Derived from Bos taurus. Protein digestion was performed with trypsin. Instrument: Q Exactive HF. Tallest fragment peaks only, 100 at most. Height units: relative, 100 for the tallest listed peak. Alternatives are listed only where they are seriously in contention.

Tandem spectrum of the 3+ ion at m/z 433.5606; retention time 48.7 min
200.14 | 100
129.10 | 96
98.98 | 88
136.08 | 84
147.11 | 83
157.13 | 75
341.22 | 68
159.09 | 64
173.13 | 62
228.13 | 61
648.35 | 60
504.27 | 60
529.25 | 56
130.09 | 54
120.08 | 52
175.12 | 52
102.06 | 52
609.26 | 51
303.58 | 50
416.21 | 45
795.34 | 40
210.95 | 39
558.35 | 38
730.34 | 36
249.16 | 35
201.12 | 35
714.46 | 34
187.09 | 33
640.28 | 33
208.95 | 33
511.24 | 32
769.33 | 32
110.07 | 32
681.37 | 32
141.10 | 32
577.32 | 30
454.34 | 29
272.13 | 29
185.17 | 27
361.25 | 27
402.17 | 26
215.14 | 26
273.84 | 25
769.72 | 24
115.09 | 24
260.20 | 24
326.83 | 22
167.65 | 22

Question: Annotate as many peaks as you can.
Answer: 200.14 is a2+, 129.10 is y1-H2O+, 136.08 is imm. Y, 147.11 is y1+, 341.22 is b3+, 228.13 is b2+, 648.35 is y6+, 130.09 is y1-NH3+, 102.06 is imm. E, 577.32 is y5+, 361.25 is y3+, 260.20 is y2+

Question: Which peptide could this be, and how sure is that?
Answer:
1) NILYM[Oxidation]ASETIK - 0.99